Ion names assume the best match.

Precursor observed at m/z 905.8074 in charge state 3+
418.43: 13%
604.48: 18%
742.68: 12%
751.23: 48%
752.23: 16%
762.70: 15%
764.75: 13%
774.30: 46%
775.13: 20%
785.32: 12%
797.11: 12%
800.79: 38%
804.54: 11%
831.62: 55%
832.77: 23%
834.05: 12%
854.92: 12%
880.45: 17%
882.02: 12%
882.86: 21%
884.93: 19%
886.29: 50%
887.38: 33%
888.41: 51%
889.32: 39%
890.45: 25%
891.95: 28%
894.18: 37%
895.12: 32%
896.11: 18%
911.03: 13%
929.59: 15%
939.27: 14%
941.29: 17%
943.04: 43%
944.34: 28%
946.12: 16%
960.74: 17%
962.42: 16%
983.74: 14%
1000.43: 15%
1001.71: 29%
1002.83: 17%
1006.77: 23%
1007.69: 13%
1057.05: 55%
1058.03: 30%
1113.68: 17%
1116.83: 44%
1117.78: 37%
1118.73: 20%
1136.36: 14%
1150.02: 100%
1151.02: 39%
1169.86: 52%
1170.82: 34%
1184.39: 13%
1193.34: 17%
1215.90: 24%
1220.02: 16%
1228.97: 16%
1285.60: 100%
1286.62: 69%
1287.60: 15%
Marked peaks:
y4	418.43
y5	604.48
y7	831.62
y9	1001.71
y10	1116.83
y11	1215.90
y14^2	774.30
b7	762.70
b9	1006.77
b10	1169.86
b13^2	751.23
b14^2	800.79
b17^2	943.04
b18^2	1000.43
b20^2	1150.02
b21^2	1193.34
b22^2	1228.97
b23^2	1285.60
y9-H2O	983.74
b21-H2O^2	1184.39
y7+i	832.77
y9+i	1002.83
b9+i	1007.69
y10+i	1117.78
b10+i	1170.82
Candidate sequences:
1) HGLDLLIEDYPYAVDGLNLWSALK [0.99]
Modified residues: none | Molecular formula: C127H191N29O37 | Precursor error: +1.8 ppm | Share of listed intensity explained: 48% | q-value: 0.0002 | Measured neutral mass: 2714.400 Da

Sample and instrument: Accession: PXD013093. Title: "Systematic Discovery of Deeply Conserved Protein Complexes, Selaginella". Species: Selaginella moellendorffii. Native extract in Tris/NaCl/NP40 buffer; SEC or triple-column ion exchange (PolyWax, PolyWax, PolyCAT) HPLC fractionation; SP3 or ultrafiltration buffer exchange, reduction/alkylation, trypsin digest, C18 desalting; 75 min data-dependent LC-MS/MS on Orbitrap Fusion/Lumos. Sample conditions: run type: fraction series; material: green tissue; extract: native protein extract, size exclusion chromatography; fraction: SEC fraction 05. The digesting enzyme was trypsin. Instrument used: Orbitrap Fusion Lumos. Expect fragment mass errors of up to 0.5 m/z.